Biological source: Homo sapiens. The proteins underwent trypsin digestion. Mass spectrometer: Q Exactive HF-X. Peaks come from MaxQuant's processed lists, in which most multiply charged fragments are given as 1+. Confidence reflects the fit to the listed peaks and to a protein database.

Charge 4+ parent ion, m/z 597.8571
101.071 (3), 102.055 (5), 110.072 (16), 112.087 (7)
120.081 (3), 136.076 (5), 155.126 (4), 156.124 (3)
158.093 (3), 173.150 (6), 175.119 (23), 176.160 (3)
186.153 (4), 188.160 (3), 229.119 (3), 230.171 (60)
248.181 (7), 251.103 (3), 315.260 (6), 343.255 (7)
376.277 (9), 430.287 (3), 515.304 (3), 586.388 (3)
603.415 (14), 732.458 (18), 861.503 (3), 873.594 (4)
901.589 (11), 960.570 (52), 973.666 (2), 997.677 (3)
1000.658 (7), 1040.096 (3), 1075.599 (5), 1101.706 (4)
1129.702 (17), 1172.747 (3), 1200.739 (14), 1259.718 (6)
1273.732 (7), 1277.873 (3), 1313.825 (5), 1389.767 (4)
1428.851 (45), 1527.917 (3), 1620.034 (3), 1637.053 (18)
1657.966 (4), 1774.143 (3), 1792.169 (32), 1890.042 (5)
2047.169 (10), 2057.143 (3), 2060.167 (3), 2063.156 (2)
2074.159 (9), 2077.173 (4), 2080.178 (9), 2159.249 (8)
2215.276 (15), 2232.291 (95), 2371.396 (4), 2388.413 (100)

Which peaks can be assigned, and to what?
175.119  y1 +R
603.415  y3 +AK(tmt)
732.458  y4 +E
861.503  y5 +E
960.570  y6 +V
1075.599  y7 +D
1259.718  y9 +AI
343.255  b1 +(tmt)-L
430.287  b2 +S
901.589  b4 +NK(tmt)
1000.658  b5 +V
1129.702  b6 +E
1200.739  b7 +A
1313.825  b8 +I
1428.851  b9 +D
1527.917  b10 +V
158.093  y1-NH3
586.388  y3-NH3
315.260  a1
873.594  a4
1101.706  a6
1172.747  a7
2388.413  precursor
102.055  imm. E
112.087  imm. R-NH3
230.171  cleaved tag

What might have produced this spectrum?
(tmt)-LSNK(tmt)VEAIDVEEAK(tmt)R, confident